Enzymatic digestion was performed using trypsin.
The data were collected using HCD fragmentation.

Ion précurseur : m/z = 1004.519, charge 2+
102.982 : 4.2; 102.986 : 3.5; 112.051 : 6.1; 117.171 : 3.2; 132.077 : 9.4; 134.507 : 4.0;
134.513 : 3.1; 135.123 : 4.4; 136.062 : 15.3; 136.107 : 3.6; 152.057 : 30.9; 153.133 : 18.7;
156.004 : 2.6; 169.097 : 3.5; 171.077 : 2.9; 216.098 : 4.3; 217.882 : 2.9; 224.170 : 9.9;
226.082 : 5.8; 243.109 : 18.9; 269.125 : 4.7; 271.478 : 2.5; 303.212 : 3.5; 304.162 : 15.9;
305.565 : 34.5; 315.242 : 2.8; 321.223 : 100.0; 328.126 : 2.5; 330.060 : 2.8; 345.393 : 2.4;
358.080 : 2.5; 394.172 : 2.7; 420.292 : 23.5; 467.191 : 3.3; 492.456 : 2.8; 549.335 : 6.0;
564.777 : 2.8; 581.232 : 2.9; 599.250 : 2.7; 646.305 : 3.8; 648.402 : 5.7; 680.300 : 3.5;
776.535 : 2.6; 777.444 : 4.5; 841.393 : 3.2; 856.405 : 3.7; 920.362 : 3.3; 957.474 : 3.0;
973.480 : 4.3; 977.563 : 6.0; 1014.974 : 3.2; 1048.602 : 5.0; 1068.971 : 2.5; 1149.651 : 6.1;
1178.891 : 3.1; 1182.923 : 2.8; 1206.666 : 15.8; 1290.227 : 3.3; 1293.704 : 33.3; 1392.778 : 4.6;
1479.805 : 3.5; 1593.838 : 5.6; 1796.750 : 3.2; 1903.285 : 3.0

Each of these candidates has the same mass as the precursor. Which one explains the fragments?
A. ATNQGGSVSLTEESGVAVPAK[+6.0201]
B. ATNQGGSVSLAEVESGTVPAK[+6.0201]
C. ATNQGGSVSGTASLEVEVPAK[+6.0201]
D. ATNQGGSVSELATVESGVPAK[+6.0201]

C. The matched b and y ions number 9 for A, 9 for B, 15 for C and 9 for D.

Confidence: 0.99
Fragment matches: y(1)-H2O = 135.123; y(1)-NH3 = 136.107; y(1) = 153.133; internal PA = 169.097; internal TN = 216.098; y(2) = 224.170; internal NQ = 243.109; b(3)-H2O = 269.125; y(3)-H2O = 303.212; y(3) = 321.223; y(4) = 420.292; y(5) = 549.335; b(7)-NH3 = 599.250; y(6) = 648.402; y(7) = 777.444; y(9) = 977.563; y(10) = 1048.602; y(11) = 1149.651; y(12) = 1206.666; y(13) = 1293.704; y(14) = 1392.778; y(15) = 1479.805; y(17) = 1593.838